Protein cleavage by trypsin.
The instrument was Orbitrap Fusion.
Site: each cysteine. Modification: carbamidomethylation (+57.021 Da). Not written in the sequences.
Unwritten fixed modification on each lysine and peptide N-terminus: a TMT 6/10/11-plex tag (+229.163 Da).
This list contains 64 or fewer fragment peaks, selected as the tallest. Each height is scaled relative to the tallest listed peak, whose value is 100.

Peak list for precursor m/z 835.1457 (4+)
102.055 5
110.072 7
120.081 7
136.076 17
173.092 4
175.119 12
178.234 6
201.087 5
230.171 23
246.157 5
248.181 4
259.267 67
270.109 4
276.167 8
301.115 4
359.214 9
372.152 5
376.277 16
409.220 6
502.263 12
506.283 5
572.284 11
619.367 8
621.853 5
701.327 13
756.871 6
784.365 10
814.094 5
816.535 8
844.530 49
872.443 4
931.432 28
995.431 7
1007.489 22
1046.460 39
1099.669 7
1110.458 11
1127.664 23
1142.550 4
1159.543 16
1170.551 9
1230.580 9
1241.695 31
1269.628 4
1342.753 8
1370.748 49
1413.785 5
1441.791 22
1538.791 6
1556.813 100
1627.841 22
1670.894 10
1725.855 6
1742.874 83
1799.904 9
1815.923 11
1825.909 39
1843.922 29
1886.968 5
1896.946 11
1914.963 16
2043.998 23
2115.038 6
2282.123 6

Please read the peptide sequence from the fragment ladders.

Precursor at m/z 835.1457 and 4+, hence neutral mass 3336.554 Da.

Here is the y series, read from the C-terminus and starting from water plus a proton (19.018):
y1 175.119: +156.101 = R
y2 246.157: +71.038 = A
y3 409.220: +163.063 = Y
y4 572.284: +163.064 = Y
y5 701.327: +129.043 = E
y7 995.431: +294.104 = possibly F + M(+15.99), or M + Y (order not shown)
y8 1110.458: +115.027 = D
The last y ion falls 2227.10 short of MH+, which corresponds to a gap, left open

b series, N-terminal residue first, counted from a proton (1.007):
b1 359.214: +358.207 = E with the terminal +229.16
b 844.530: +485.316 = possibly K(+229.16) + Q (order not shown)
b 1127.664: +283.134 = possibly P + W (order not shown)
b 1241.695: +114.031 = N
b 1370.748: +129.053 = E
b 1441.791: +71.043 = A
b 1556.813: +115.022 = D
b 1627.841: +71.028 = A
b 1742.874: +115.033 = D
b 1843.922: +101.048 = T
b 1914.963: +71.041 = A
b 2043.998: +129.035 = E
b 2115.038: +71.040 = A

b 2115.038 plus y 1110.458 differs from the neutral mass plus two protons by 113.07 = L/I

From these steps alone: E[gap 485.316][gap 283.134]NEADADTAEALD[gap 294.104]EYYAR. L = Leu or Ile.

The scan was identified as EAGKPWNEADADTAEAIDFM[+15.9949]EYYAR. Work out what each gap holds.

AGK[+229.1629] accounts for the 485.316 gap (calc. 485.316).
PW accounts for the 283.134 gap (calc. 283.132).
FM[+15.9949] accounts for the 294.104 gap (calc. 294.104).
Total: 3336.565 Da calculated, 3336.554 Da from the precursor.

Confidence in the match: firm, 99%
Annotated peaks: 175.119 y(1)+, 246.157 y(2)+, 409.220 y(3)+, 572.284 y(4)+, 701.327 y(5)+, 995.431 y(7)+, 1110.458 y(8)+, 359.214 b(1)+, 844.530 b(4)+, 1127.664 b(6)+, 1241.695 b(7)+, 1370.748 b(8)+, 1441.791 b(9)+, 1556.813 b(10)+, 1627.841 b(11)+, 1742.874 b(12)+, 1843.922 b(13)+, 1914.963 b(14)+, 2043.998 b(15)+, 2115.038 b(16)+, 784.365 y(6)-CH4SO+, 931.432 y(7)-CH4SO+, 1046.460 y(8)-CH4SO+, 1159.543 y(9)-CH4SO+, 1230.580 y(10)-CH4SO+, 1538.791 b(10)-H2O+, 1725.855 b(12)-NH3+, 1825.909 b(13)-H2O+, 1896.946 b(14)-H2O+, 816.535 a(4)+, 1099.669 a(6)+, 1342.753 a(8)+, 1413.785 a(9)+, 1815.923 a(13)+, 1886.968 a(14)+, 173.092 int TA, 201.087 int EA, 102.055 E immonium, 120.081 F immonium, 136.076 Y immonium, 230.171 whole tag